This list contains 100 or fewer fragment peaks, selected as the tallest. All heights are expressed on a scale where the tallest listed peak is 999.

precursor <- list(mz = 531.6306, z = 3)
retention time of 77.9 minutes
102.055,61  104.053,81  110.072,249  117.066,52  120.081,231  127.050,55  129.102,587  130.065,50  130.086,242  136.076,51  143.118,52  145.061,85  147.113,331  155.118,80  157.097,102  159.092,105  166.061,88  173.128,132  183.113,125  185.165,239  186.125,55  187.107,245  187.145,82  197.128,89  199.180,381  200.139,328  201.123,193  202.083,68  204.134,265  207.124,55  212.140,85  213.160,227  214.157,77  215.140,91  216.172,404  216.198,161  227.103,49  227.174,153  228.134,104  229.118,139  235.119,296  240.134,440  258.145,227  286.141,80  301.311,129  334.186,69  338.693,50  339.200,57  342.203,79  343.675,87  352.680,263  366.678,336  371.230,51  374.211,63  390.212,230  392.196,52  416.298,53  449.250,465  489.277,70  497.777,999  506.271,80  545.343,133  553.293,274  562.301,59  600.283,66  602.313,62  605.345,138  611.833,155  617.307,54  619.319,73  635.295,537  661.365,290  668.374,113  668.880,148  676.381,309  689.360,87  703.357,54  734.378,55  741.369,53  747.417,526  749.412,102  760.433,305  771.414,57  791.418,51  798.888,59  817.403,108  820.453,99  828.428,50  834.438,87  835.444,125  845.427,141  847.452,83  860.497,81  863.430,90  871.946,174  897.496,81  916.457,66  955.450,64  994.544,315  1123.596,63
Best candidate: GSIIVEPHVTAVWGK, 99%
PTMs: none | Mass error: -1.4 ppm | Matched intensity: 43% | Species: Mus musculus
Peak identities:
102.055	Imm-E
110.072	Imm-H
117.066	a2
127.050	b2-H2O
129.102	y1-H2O
130.086	y1-NH3
145.061	b2
147.113	y1
159.092	Imm-W
186.125	y2-H2O
187.107	y2-NH3
204.134	y2
240.134	b3-H2O
258.145	b3
334.186	internal PHV
342.203	internal IVE
371.230	b4
390.212	y3
449.250	y8^2
489.277	y4
497.777	y9^2
506.271	internal PHVTA
553.293	y10-H2O^2
562.301	y10^2
611.833	y11^2
661.365	y6
668.374	y12^2
668.880	y12^2+i
760.433	y7
897.496	y8
994.544	y9
1123.596	y10

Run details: Biological source: Mus musculus. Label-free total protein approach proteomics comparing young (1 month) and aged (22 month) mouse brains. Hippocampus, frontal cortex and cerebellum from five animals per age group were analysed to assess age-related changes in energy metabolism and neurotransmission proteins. Experimental condition: strain: C57BL/10J; extract: SDS lysate, MED FASP LysC and trypsin digest. Cleavage enzyme: trypsin. Run on Q Exactive HF, fragmented with HCD.